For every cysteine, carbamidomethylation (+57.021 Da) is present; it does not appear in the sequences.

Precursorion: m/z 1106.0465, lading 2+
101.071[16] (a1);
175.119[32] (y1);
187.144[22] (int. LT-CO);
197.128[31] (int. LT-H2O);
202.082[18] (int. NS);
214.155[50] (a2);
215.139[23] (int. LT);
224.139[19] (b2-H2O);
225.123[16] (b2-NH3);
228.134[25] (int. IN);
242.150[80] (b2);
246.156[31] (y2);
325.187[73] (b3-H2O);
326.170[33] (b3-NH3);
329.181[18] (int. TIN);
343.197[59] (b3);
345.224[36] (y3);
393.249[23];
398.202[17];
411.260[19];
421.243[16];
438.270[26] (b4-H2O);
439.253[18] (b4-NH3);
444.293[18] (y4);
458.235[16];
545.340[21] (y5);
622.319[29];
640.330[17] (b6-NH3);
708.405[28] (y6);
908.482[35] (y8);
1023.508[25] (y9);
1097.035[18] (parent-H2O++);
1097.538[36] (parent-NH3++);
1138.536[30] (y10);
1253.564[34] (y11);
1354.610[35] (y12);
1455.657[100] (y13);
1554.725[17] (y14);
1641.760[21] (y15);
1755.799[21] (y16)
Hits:
  QLTINSVTTDDDAEYTVVAR [99%]
Calculated mass: 2210.0703 Da
Mass error: +3.7 ppm
Cleavages seen: 17 of 19
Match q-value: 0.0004
Source protein: Titin (Ttn, A2ASS6)
Location: 33537-33556
Measured neutral mass: 2210.078 Da
Cleavage: one end was not made by the enzyme
Residues the ladder does not order: Q1-L2, A13-E14

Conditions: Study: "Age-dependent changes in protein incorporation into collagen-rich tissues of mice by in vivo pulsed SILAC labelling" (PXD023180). The specimen is from Mus musculus. Male mice were fed a heavy-lysine SILAC diet for 3-week pulses at different ages (weaning to 7 weeks, with or without a 3-week light chase; 12–15 weeks; 42–45 weeks). The study measured new protein incorporation into cartilage, bone, skin and plasma to follow proteome turnover during skeletal growth and ageing. Sample conditions: treatment: pulsed SILAC heavy lysine diet. The protein sample was treated with trypsin for digestion. Fragmentation was carried out by HCD.